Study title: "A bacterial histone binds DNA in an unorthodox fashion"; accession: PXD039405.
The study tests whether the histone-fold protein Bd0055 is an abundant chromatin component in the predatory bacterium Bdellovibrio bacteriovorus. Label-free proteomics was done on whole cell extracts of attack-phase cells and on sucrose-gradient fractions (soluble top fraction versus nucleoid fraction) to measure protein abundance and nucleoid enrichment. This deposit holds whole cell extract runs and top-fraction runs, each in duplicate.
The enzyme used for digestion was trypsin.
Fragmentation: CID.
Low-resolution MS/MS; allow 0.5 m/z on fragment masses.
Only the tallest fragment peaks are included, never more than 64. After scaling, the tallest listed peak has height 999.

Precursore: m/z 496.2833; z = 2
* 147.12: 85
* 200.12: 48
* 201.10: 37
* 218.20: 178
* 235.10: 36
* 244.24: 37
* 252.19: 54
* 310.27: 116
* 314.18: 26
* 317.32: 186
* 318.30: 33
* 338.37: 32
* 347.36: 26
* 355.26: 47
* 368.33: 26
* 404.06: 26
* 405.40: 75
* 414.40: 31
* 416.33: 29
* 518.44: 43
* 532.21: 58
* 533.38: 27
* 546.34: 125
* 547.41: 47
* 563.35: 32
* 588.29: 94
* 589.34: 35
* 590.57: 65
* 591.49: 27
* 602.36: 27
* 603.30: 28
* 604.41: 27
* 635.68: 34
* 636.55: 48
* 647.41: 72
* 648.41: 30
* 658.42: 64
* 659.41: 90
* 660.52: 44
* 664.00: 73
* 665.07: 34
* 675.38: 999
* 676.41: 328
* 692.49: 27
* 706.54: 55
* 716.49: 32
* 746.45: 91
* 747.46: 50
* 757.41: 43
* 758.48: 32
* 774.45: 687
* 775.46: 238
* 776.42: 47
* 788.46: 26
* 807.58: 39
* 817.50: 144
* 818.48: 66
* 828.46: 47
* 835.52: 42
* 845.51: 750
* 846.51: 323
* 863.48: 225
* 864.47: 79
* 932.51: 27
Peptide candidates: {"REFIEVAK": "99%"}
Calculated mass: 990.5498 Da
Share of listed intensity explained: 68%
Protein match: imidazole glycerol-phosphate synthase (hisF, Q6MME3)
Position in protein: 153-160
Interpreted peaks:
y1: 147.12
y2: 218.20
y3: 317.32
y6: 706.54
y7: 835.52
b4: 546.34
b5: 675.38
b6: 774.45
b7: 845.51
b3-NH3: 416.33
b5-NH3: 658.42
b6-NH3: 757.41
b7-NH3: 828.46
a5: 647.41
a6: 746.45
y7-H2O or a7: 817.50
b4 iso1: 547.41
b5 iso1: 676.41
b6 iso1: 775.46
b7 iso1: 846.51